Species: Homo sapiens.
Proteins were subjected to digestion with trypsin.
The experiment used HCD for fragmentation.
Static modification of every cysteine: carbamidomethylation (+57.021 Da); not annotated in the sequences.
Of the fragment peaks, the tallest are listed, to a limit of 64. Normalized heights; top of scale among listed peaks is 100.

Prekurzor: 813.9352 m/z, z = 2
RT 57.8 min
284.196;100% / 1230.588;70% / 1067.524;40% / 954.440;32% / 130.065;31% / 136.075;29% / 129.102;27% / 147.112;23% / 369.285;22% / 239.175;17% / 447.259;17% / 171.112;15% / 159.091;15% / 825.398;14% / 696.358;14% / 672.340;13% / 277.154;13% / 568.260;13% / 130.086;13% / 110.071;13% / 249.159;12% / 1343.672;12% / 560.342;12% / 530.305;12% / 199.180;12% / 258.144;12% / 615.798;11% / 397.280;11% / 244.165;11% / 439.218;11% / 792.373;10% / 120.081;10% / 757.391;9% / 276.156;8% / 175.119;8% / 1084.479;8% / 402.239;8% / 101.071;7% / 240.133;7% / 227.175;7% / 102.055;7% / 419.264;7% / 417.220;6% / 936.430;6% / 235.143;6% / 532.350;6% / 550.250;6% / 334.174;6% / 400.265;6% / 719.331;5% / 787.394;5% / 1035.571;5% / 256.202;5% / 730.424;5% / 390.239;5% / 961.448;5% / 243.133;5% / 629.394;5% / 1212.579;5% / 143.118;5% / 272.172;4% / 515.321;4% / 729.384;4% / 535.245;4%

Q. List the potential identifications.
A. LGLIYLEEKEYEK
Match confidence: 99%

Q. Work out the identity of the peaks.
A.
| m/z | ion |
|---|---|
| 284.196 | b3 |
| 1230.588 | y9 |
| 1067.524 | y8 |
| 954.440 | y7 |
| 136.075 | Imm-Y |
| 129.102 | y1-H2O |
| 147.112 | y1 |
| 369.285 | a4 |
| 447.259 | internal GLIY |
| 171.112 | b2 |
| 825.398 | y6 |
| 696.358 | y5 |
| 672.340 | y10²⁺ |
| 277.154 | internal IY |
| 568.260 | y4 |
| 130.086 | y1-NH3 |
| 249.159 | internal IY-CO |
| 1343.672 | y10 |
| 560.342 | b5 |
| 530.305 | b9²⁺ |
| 199.180 | internal LI-CO |
| 258.144 | y2-H2O |
| 615.798 | y9²⁺ |
| 397.280 | b4 |
| 439.218 | y3 |
| 757.391 | y12²⁺ |
| 276.156 | y2 |
| 227.175 | internal LI |
| 102.055 | Imm-E |
| 936.430 | y7-H2O |
| 532.350 | a5 |
| 550.250 | y4-H2O |
| 256.202 | a3 |
| 390.239 | internal LIY |
| 243.133 | internal LE |
| 1212.579 | y9-H2O |
| 143.118 | a2 |